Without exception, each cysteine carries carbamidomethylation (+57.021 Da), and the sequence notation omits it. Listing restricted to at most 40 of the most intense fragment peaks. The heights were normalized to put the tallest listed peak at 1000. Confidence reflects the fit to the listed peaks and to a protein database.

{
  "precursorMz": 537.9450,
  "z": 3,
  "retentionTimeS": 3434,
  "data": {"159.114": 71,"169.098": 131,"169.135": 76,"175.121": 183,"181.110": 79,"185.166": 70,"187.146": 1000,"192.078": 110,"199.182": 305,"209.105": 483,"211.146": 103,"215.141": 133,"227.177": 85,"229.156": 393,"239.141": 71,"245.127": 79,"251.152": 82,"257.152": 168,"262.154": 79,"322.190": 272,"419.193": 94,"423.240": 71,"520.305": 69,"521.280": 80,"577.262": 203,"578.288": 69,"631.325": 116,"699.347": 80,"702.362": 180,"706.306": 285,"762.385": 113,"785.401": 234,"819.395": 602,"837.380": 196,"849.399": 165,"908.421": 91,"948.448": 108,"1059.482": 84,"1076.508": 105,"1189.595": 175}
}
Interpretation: TLAHLQEGPSS[Dehydrated]GSAFK, outside chance, 15%; or TLAHLQEGPSSGS[Dehydrated]AFK, outside chance, 15%; or TLAHLQEGPS[Dehydrated]SGSAFK, outside chance, 5%
Measured neutral mass: 1610.813 Da
Fragment assignments (top candidate): 187.146 [a2] | 215.141 [b2] | 322.190 [LAH internal] | 423.240 [b4] | 578.288 [y6] | 699.347 [y14 2+] | 762.385 [y8] | 819.395 [y9] | 948.448 [y10] | 1059.482 [y11-NH3] | 1076.508 [y11] | 1189.595 [y12]

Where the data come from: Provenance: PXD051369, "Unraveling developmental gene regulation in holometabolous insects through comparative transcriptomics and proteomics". Sample source (organism): Bombyx mori. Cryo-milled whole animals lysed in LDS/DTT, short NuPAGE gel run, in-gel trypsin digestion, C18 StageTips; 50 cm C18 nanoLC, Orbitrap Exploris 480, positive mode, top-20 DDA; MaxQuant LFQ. Conditions of this sample: material: whole animal; time: egg, freshly laid (white); stage: egg. Peptides were produced with trypsin as the protease. Instrument used: Orbitrap Exploris 480. Fragmentation used: HCD.